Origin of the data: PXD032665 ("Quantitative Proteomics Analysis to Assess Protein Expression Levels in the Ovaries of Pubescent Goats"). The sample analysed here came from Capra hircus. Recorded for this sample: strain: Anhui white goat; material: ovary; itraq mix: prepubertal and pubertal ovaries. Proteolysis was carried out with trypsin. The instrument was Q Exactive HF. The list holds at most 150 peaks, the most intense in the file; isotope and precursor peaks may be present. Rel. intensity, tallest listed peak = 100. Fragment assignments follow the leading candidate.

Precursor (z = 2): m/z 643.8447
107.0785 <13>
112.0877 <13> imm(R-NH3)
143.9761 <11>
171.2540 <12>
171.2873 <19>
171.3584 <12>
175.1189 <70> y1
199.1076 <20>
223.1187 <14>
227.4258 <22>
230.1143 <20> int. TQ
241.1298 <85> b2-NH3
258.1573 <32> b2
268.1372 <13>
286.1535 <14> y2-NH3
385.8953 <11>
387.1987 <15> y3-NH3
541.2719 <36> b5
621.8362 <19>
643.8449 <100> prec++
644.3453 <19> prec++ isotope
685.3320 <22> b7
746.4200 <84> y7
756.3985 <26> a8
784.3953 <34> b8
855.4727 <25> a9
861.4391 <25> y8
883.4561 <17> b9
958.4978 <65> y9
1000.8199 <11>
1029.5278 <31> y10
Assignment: TRAPDGSVVTQR 99%
PTMs: none; Chemical formula: C52H91N19O19; Explained intensity: 81%; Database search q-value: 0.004; Residues whose order the peaks leave open: T1-R2, G6-S7, T10-Q11